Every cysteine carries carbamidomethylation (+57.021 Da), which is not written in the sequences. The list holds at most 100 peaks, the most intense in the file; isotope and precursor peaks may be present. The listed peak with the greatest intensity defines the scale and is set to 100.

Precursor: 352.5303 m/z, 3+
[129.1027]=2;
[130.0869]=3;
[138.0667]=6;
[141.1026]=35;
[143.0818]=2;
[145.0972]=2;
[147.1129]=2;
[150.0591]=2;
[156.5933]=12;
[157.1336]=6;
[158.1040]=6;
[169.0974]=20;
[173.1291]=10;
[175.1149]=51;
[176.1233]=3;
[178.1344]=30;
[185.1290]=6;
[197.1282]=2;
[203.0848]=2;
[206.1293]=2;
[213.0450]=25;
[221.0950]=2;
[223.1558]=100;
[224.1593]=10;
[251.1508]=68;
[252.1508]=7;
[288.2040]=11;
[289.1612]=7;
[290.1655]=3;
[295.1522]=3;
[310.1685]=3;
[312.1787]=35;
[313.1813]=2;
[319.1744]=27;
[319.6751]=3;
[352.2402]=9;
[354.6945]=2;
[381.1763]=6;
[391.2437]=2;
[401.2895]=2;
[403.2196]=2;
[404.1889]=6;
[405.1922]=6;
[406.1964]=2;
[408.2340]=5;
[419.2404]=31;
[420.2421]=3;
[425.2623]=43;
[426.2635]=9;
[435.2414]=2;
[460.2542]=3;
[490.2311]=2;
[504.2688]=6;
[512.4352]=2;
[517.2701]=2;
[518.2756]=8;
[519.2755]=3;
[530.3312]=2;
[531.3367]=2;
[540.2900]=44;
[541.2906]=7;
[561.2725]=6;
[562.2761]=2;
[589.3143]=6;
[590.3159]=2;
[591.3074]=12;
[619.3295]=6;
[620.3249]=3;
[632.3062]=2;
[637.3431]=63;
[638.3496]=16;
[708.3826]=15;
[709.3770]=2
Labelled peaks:
y2 +HR: 312.1787
y2++: 156.5933
y3 +L: 425.2623
y4 +D: 540.2900
y5 +P: 637.3431
y5++: 319.1744
y6 +A: 708.3826
y6++: 354.6945
y7++ +P: 403.2196
b2 +HI: 251.1508
b4 +PA: 419.2404
y2-NH3: 295.1522
y3-NH3: 408.2340
y5-H2O: 619.3295
y5-H2O++: 310.1685
a2: 223.1558
a4: 391.2437
internal PA-CO: 141.1026
internal PA: 169.0974
internal PAPD: 381.1763
a2 13C: 224.1593
y2 13C: 313.1813
y5++ 13C: 319.6751
b4 13C: 420.2421
y3 13C: 426.2635
y4 13C: 541.2906
y5 13C: 638.3496
Candidate: HIPAPDLHR
Estimated confidence: near certain
Formula: C47H74N16O12
Calculated mass: 1054.5672 Da
Intensity explained: 67%
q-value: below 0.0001
Protein match: Bifunctional purine biosynthesis protein PurH (purH, Q57B71)
Location: 7-15
Protein's organism: Brucella abortus
Precursor neutral mass: 1054.569 Da
Order taken from the database: H1-I2, H8-R9

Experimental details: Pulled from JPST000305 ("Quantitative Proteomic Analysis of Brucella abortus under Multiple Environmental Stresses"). This one is from Brucella abortus. Experimental condition: strain: 104-M; material: cells. The proteins had been digested by trypsin. Note that the instrument was Q Exactive.